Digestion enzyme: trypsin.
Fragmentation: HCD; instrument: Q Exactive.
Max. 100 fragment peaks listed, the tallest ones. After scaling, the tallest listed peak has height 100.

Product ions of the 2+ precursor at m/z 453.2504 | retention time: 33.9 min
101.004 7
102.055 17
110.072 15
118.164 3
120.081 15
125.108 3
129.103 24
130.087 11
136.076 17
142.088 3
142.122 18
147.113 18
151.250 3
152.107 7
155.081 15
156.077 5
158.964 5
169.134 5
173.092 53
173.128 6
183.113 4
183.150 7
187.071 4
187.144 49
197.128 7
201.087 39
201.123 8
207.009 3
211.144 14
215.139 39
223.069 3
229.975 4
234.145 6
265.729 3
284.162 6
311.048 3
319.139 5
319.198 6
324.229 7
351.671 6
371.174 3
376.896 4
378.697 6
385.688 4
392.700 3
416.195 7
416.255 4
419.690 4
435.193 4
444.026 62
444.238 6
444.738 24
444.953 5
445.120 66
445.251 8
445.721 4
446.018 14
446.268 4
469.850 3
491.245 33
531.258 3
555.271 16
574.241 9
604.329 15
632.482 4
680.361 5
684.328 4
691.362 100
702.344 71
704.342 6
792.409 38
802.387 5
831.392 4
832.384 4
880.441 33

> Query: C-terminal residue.
The residue is lysine (K).

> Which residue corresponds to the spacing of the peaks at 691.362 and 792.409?
The interval measures 101.047 and matches threonine (T), residue mass 101.048.

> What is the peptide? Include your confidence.
LTSLGDATK, 99%

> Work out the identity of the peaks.
y1-H2O+ = 129.103 | y1-NH3+ = 130.087 | y1+ = 147.113 | a2+ = 187.144 | b2-H2O+ = 197.128 | b2+ = 215.139 | b3-H2O+ = 284.162 | y3+ = 319.198 | prec-NH3++ = 444.738 | y5+ = 491.245 | y6+ = 604.329 | y7+ = 691.362 | y8+ = 792.409

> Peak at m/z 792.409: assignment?
The ion y8+ accounts for m/z 792.409: the last 8 residues (TSLGDATK), charge 1+.

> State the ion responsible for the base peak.
The peak at m/z 691.362 is y7+: the last 7 residues (SLGDATK), charge 1+.

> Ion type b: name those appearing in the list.
b2.